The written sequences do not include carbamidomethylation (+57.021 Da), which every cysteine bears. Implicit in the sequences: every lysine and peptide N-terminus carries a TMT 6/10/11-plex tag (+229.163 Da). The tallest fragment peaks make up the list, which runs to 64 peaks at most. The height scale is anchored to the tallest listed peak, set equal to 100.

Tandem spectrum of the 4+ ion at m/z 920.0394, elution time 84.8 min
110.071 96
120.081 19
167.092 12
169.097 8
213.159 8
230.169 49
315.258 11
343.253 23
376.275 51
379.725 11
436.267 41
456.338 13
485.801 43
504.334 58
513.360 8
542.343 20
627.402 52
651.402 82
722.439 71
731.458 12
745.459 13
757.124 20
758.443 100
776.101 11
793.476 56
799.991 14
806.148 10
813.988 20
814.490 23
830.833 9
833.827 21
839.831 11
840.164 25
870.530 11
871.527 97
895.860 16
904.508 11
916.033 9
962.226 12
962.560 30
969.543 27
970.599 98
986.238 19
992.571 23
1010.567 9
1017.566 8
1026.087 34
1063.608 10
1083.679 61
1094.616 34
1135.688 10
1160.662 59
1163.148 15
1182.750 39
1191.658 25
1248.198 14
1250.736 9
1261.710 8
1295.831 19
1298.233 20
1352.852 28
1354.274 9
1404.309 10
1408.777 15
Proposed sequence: LLGNMIVIVLGHHLGKDFTPAAQAAFQK [99%]
Elemental formula: C162[13C]12H281N40[15N]3O41S
Precursor error: +0.7 ppm
Cleavages seen: 24 of 27
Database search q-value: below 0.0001
Annotated peaks: y1 +K at 376.275, y2 +Q at 504.334, y3 +F at 651.402, y4 +A at 722.439, y5 +A at 793.476, y7 +AQ at 992.571, y8 +A at 1063.608, y9 +P at 1160.662, y10 +T at 1261.710, y11 +F at 1408.777, y14^2+ +GKD at 969.543, y15^2+ +L at 1026.087, y16^2+ +H at 1094.616, y17^2+ +H at 1163.148, y18^2+ +G at 1191.658, y19^2+ +L at 1248.198, y21^2+ +IV at 1354.274, b1 +L at 343.253, b2 +L at 456.338, b3 +G at 513.360, b4 +N at 627.402, b5 +M at 758.443, b6 +I at 871.527, b7 +V at 970.599, b8 +I at 1083.679, b9 +V at 1182.750, b10 +L at 1295.831, b11 +G at 1352.852, b12^2+ +H at 745.459, b13^2+ +H at 813.988, b14^2+ +L at 870.530, b17^3+ +GKD at 757.124, b18^3+ +F at 806.148, b19^3+ +T at 839.831, b21^3+ +PA at 895.860, b23^3+ +AQ at 962.226, y6-NH3 at 904.508, b19-NH3^2+ at 1250.736, a1 at 315.258, internal PA at 169.097, internal IV at 213.159, imm. H at 110.071, imm. F at 120.081, tag ion at 230.169, b13^2+ M+1 at 814.490, b19^3+ M+1 at 840.164, b23^3+ M+1 at 962.560

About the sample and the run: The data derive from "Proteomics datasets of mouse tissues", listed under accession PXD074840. The sample was sourced from Mus musculus. Tissue lysis in RIPA, acetone precipitation, trypsin digestion, TMT11plex labelling, ZIC-HILIC glycopeptide enrichment; Vanquish Neo nanoLC, Orbitrap Exploris 240, DDA stepped HCD. The sample: strain: C57BL/6N; sex: male and female mixed in TMT set. The peptides come from proteins digested with trypsin. Which instrument and fragmentation? Orbitrap Exploris 240 and HCD.